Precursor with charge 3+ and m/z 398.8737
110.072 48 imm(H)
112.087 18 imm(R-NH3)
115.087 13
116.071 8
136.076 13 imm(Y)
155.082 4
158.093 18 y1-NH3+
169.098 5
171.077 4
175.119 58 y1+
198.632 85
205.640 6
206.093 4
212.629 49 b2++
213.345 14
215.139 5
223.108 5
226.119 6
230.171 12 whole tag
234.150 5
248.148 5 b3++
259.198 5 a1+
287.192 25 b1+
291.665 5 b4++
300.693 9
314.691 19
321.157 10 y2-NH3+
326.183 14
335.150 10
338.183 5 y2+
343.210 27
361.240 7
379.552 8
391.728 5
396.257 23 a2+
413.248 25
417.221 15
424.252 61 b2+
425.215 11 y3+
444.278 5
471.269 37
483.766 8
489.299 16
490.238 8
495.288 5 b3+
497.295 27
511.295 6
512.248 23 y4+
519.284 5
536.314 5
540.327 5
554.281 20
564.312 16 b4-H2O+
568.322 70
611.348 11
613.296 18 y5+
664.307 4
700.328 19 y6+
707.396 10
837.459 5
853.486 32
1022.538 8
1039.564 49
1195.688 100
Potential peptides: {"[+229.1629]-GHASTSSYR": 0.99}
PTMs: a TMT 6/10/11-plex tag on the N-terminus
Chemical formula: C47[13C]4H80N15[15N]O17
Cleavages seen: 8 of 8
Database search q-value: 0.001
From protein: Collagen alpha-1(XVII) chain (COL17A1, Q9UMD9)
Residues: 73-81
Protein's organism: Homo sapiens
Neutral mass: 1193.599 Da

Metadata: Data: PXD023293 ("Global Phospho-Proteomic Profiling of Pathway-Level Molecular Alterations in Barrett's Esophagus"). In terms of species, the sample is from Homo sapiens. Experimental condition: material: esophageal biopsy; multiplexed: Barrett's esophagus, paired adjacent normal and non-Barrett's control biopsies. enzyme=trypsin. Measured on Q Exactive HF-X. The software merged each recognised isotope cluster into one peak at charge 1.